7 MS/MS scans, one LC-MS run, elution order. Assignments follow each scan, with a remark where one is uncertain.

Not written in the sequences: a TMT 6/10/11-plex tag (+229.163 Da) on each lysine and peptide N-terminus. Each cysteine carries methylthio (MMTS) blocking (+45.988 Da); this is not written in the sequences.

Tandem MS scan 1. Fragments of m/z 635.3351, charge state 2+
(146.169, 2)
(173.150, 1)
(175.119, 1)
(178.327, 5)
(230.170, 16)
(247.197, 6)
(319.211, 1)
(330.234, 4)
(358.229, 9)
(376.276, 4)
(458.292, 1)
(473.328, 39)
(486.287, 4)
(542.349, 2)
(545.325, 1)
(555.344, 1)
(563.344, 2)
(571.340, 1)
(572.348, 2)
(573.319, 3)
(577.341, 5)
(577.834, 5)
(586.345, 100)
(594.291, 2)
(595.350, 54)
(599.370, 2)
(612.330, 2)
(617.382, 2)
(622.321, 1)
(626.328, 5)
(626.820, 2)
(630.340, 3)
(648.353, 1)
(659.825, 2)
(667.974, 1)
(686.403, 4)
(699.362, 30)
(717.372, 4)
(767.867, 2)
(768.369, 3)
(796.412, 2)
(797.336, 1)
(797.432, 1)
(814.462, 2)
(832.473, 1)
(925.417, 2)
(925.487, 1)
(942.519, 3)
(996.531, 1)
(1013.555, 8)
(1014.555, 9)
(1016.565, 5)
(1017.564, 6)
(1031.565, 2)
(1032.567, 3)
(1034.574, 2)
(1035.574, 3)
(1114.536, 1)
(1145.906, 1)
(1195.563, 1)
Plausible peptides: {"QQSGS[Phospho]PK": "90%"}
Identified fragments:
376.276  y1
473.328  y2
358.229  b1
486.287  b2
573.319  b3
630.340  b4
797.336  b5
542.349  y3-H3PO4
622.321  y3-H2O
599.370  y4-H3PO4
686.403  y5-H3PO4
814.462  y6-H3PO4
612.330  b4-H2O
699.362  b5-H3PO4
796.412  b6-H3PO4
330.234  a1
458.292  a2
545.325  a3
586.345  precursor-H3PO4 2+
626.328  precursor-H2O 2+
626.820  precursor-NH3 2+
230.170  whole tag

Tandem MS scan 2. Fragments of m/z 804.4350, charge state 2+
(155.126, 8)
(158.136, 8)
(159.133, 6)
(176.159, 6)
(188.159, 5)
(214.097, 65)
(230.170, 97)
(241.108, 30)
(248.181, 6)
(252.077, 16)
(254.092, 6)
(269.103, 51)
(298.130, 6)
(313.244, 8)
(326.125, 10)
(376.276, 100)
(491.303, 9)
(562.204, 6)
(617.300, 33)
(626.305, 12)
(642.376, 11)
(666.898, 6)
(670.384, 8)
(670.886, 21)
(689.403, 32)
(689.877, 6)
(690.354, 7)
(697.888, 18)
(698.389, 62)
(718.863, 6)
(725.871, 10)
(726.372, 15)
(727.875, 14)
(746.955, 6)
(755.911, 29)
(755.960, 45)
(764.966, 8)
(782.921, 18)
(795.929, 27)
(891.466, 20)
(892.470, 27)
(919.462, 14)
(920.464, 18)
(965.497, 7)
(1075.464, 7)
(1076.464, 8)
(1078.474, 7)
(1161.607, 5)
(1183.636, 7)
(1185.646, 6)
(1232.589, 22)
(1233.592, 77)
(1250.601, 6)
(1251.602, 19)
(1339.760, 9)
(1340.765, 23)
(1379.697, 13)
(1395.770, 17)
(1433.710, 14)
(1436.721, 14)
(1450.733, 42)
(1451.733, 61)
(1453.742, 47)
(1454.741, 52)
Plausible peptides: no peptide assigned

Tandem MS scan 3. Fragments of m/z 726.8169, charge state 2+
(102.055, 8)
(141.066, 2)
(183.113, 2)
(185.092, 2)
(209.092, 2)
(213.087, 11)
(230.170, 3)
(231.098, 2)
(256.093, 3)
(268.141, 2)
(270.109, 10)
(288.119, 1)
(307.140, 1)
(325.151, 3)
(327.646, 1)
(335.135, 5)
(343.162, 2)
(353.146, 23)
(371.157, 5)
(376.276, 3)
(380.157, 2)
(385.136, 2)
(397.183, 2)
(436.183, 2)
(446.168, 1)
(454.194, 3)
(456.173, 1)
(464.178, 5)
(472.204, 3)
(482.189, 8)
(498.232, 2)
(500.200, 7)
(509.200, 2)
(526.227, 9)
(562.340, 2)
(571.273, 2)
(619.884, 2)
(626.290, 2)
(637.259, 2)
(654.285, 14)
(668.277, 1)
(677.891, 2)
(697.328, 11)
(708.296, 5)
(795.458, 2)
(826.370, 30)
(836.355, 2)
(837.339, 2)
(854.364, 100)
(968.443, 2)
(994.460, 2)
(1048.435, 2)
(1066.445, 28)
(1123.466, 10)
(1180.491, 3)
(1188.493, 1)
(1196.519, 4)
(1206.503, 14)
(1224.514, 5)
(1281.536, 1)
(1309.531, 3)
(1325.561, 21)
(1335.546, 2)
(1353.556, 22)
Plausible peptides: none found

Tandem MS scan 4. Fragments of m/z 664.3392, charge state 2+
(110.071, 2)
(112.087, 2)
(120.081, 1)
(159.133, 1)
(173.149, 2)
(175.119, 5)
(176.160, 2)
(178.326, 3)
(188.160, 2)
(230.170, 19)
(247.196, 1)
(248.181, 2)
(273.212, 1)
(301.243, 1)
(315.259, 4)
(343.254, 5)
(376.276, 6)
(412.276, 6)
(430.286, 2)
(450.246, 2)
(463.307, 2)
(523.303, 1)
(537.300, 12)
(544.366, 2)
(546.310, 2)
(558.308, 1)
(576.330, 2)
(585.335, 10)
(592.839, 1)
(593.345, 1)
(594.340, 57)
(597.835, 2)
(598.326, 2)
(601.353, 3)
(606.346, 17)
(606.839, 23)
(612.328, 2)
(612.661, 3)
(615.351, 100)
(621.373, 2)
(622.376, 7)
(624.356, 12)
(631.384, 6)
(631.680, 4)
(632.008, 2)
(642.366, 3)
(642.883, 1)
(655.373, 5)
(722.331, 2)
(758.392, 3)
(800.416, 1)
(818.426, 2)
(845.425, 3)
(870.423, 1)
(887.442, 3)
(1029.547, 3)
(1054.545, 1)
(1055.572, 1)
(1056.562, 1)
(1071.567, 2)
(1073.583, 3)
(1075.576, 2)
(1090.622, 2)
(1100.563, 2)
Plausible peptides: {"IS[Phospho]PDRFQR": "70%", "something unlisted": "30%"}
Identified fragments:
175.119  y1
450.246  y3
606.346  y4
818.426  y6
343.254  b1
722.331  b4
800.416  y6-H2O
887.442  y7-H3PO4
412.276  b2-H3PO4
624.356  b4-H3PO4
315.259  a1
615.351  precursor-H3PO4 2+
112.087  immonium R-NH3
120.081  immonium F
230.170  whole tag

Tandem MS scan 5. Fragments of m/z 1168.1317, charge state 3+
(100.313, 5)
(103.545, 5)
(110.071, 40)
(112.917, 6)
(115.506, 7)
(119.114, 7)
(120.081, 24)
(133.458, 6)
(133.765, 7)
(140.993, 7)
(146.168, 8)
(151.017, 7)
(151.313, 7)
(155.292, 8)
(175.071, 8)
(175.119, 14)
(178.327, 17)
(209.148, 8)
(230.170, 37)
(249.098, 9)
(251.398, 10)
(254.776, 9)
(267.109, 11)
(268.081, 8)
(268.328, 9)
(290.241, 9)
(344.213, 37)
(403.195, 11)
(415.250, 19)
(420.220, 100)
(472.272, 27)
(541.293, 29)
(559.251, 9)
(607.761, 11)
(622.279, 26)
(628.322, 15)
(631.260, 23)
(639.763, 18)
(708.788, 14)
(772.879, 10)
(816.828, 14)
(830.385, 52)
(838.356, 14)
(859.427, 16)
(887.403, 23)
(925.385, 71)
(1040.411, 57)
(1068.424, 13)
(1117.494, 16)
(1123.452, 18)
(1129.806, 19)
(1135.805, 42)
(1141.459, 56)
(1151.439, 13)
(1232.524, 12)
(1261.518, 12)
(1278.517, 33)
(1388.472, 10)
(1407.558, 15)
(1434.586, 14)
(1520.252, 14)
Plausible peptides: {"NAGS[Phospho]SSDGTEDSDFSTDLEHTDSSESDGTSR": "60%", "NAGSS[Phospho]SDGTEDSDFSTDLEHTDSSESDGTSR": "25%", "NAGSSS[Phospho]DGTEDSDFSTDLEHTDSSESDGTSR": "15%"}
These differ only in where the modification sits.
Identified fragments (best match):
175.119  y1
420.220  y4
622.279  y6
838.356  y8
925.385  y9
1040.411  y10
1141.459  y11
1278.517  y12
639.763  y12 2+
1407.558  y13
344.213  b1
415.250  b2
472.272  b3
403.195  y4-NH3
1123.452  y11-H2O
541.293  b4-H3PO4
628.322  b5-H3PO4
830.385  b7-H3PO4
887.403  b8-H3PO4
1068.424  b9-H2O
1117.494  b10-H3PO4
1232.524  b11-H3PO4
1434.586  b13-H3PO4
175.071  SS internal
249.098  EH-H2O internal
267.109  EH internal
110.071  immonium H
120.081  immonium F
230.170  whole tag

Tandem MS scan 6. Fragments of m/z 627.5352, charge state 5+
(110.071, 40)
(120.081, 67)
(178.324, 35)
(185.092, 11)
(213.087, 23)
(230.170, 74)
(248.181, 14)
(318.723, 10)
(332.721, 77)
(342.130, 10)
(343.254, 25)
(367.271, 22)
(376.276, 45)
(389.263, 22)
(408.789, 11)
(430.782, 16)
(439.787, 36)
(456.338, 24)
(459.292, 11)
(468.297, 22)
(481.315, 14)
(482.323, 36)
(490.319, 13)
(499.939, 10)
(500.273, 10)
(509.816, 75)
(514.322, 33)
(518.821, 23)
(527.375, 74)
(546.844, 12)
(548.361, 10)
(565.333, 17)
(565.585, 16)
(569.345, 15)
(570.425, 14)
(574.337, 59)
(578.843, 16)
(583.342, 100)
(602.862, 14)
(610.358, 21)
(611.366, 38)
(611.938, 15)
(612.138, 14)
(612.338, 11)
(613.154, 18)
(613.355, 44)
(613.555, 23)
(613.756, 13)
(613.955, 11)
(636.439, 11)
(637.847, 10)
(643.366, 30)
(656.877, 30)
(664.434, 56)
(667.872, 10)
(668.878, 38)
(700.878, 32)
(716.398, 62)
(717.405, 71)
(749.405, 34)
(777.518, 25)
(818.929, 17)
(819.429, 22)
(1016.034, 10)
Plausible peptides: {"IALHLKDS[Phospho]GAS[Phospho]TDDSAAEKK": "20%", "IALHLKDS[Phospho]GASTDDS[Phospho]AAEKK": "10%", "IALHLKDS[Phospho]GAST[Phospho]DDSAAEKK": "10%", "IALHLKDSGAS[Phospho]T[Phospho]DDSAAEKK": "5%", "something unlisted": "55%"}
These differ only in where the modification sits.
Identified fragments (best match):
376.276  y1
367.271  y2 2+
343.254  b1
527.375  b3
664.434  b4
332.721  b4 2+
777.518  b5
389.263  b5 2+
636.439  a4
110.071  immonium H
230.170  whole tag

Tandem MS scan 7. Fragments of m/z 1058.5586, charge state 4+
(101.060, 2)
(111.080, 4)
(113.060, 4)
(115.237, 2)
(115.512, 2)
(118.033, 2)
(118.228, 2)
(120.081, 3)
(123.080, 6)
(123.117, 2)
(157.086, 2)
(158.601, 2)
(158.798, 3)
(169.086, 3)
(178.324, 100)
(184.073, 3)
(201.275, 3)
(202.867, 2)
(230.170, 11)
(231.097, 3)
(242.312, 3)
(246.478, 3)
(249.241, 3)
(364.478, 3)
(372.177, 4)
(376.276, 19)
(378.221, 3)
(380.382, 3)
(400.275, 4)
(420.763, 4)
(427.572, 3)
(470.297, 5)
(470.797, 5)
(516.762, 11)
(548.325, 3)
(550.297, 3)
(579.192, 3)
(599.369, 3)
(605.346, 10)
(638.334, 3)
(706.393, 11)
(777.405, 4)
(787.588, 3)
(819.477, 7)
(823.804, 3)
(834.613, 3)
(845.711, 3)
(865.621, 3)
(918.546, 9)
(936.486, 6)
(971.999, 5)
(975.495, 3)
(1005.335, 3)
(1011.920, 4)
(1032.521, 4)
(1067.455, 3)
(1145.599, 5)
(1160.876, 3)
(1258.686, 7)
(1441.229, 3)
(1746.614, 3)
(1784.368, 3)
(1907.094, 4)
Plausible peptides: {"ALNALCNGLIEELNQALETFEQDPAVGAIVLTGGDK": "90%"}
Identified fragments:
376.276  y1
548.325  y3
605.346  y4
706.393  y5
819.477  y6
918.546  y7
599.369  b4
975.495  b7
1032.521  b8
1145.599  b9
1258.686  b10
372.177  IEE internal
120.081  immonium F
230.170  whole tag

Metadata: The sample analysed here came from Mus musculus. Experimental condition: strain: C57BL/6J; material: quadriceps muscle; extract: TiO2 phosphopeptide enrichment (acetyl-lysine flow-through); sex: male; mixed groups: young, aged, aged + Corylin, pooled reference. Protease used: trypsin. Data were collected on Orbitrap Fusion Lumos.